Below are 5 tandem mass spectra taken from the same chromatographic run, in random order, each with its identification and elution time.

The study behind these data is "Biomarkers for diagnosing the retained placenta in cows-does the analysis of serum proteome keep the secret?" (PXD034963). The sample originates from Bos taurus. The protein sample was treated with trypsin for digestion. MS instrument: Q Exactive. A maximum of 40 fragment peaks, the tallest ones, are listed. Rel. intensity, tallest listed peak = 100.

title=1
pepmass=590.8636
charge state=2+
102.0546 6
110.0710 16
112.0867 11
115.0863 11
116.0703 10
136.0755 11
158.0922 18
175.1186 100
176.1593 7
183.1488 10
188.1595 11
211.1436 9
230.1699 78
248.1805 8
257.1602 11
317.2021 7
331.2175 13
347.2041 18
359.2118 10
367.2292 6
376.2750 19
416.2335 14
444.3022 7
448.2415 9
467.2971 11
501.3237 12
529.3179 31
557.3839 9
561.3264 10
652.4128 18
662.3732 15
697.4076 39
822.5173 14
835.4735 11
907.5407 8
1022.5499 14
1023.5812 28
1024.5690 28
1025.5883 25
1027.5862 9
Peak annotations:
  175.1186 y1
  652.4128 y6
  822.5173 y8
  359.2118 b1
  416.2335 b2
  529.3179 b3
  697.4076 b5
  907.5407 b7
  158.0922 y1-NH3
  257.1602 y2-NH3
  467.2971 y4-NH3
  331.2175 a1
  501.3237 a3
  183.1488 internal LP-CO
  211.1436 internal LP
  102.0546 Imm-E
  112.0867 Imm-R-NH3
  230.1699 tag ion
Hits:
1. [TMT6plex]-EGLPAPIVR, 99%
Retention time: 65.5 min

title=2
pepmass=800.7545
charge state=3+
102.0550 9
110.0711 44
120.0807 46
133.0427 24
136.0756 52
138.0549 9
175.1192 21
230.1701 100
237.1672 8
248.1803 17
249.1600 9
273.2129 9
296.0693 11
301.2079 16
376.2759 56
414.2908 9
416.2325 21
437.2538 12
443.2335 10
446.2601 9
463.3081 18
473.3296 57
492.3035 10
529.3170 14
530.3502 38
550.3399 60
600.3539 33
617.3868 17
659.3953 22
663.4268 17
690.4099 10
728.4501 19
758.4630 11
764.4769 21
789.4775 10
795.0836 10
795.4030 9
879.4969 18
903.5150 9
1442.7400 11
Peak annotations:
  376.2759 y1
  463.3081 y2
  550.3399 y3
  663.4268 y4
  764.4769 y5
  879.4969 y6
  728.4501 b5
  446.2601 b6(2+)
  437.2538 b6-H2O(2+)
  795.0836 precursor-NH3(3+)
  133.0427 Imm-C(cam)
  136.0756 Imm-Y
  230.1701 tag ion
Hits:
1. ADLAK[TMT6plex]YIC[Carbamidomethyl]DNQDTISSK[TMT6plex], 99%
Retention time: 75.8 min

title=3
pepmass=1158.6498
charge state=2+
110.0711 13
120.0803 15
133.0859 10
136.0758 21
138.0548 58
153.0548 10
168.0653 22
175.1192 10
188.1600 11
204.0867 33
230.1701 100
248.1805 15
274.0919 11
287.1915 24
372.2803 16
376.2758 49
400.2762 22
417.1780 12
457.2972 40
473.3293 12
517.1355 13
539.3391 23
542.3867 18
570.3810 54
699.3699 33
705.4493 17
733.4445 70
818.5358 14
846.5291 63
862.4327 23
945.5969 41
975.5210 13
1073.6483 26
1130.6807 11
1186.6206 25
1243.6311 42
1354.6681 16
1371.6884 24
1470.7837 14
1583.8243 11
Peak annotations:
  376.2758 y1
  539.3391 y2
  699.3699 y3
  862.4327 y4
  975.5210 y5
  1186.6206 y7
  1243.6311 y8
  1371.6884 y9
  287.1915 b1
  400.2762 b2
  457.2972 b3
  570.3810 b4
  733.4445 b5
  846.5291 b6
  945.5969 b7
  1073.6483 b8
  1130.6807 b9
  1354.6681 y9-NH3
  372.2803 a2
  542.3867 a4
  705.4493 a5
  818.5358 a6
  136.0758 Imm-Y
  230.1701 tag ion
Hits:
1. [TMT6plex]-GLGLYLVQGPNLYC[Carbamidomethyl]YK[TMT6plex], 99%
Retention time: 97.2 min

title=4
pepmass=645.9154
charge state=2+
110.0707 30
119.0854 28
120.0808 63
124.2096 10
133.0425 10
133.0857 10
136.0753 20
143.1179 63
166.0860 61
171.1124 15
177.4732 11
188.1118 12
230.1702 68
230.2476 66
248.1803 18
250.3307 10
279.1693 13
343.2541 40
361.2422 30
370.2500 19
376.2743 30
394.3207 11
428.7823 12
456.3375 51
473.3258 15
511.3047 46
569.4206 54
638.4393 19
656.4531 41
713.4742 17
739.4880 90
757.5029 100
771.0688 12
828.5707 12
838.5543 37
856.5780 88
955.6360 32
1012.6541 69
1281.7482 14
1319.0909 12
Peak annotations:
  166.0860 y1
  279.1693 y2
  343.2541 b1
  456.3375 b2
  569.4206 b3
  656.4531 b4
  757.5029 b5
  955.6360 b7
  1012.6541 b8
  638.4393 b4-H2O
  739.4880 b5-H2O
  838.5543 b6-H2O
  143.1179 internal GL-CO
  171.1124 internal GL
  120.0808 Imm-F
  230.1702 tag ion
Hits:
1. [TMT6plex]-LLLSTVVGLF, 99%
Retention time: 133.7 min

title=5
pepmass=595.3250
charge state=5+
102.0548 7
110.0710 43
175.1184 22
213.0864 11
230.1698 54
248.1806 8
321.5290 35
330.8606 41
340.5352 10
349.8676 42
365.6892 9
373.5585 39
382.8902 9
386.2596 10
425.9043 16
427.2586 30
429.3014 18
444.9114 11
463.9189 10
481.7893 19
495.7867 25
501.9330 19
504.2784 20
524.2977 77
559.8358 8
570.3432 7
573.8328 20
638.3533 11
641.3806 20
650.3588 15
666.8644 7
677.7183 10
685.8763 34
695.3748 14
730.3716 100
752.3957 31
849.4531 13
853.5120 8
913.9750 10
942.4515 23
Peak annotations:
  175.1184 y1
  504.2784 y4
  730.3716 y6
  365.6892 y6(2+)
  942.4515 y8
  650.3588 y9(2+)
  685.8763 y10(2+)
  849.4531 y14(2+)
  913.9750 y15(2+)
  853.5120 b6
  427.2586 b6(2+)
  495.7867 b7(2+)
  330.8606 b7(3+)
  524.2977 b8(2+)
  349.8676 b8(3+)
  573.8328 b9(2+)
  382.8902 b9(3+)
  638.3533 b10(2+)
  425.9043 b10(3+)
  666.8644 b11(2+)
  444.9114 b11(3+)
  695.3748 b12(2+)
  463.9189 b12(3+)
  752.3957 b13(2+)
  501.9330 b13(3+)
  677.7183 b16(3+)
  213.0864 internal PD
  429.3014 internal AK[TMT6plex]
  570.3432 internal K[TMT6plex]PD
  641.3806 internal AK[TMT6plex]PD
  102.0548 Imm-E
  110.0710 Imm-H
  230.1698 tag ion
Hits:
1. [TMT6plex]-RAPELGHGVEGGNVAK[TMT6plex]PDPEVTER, 99%
Retention time: 53.3 min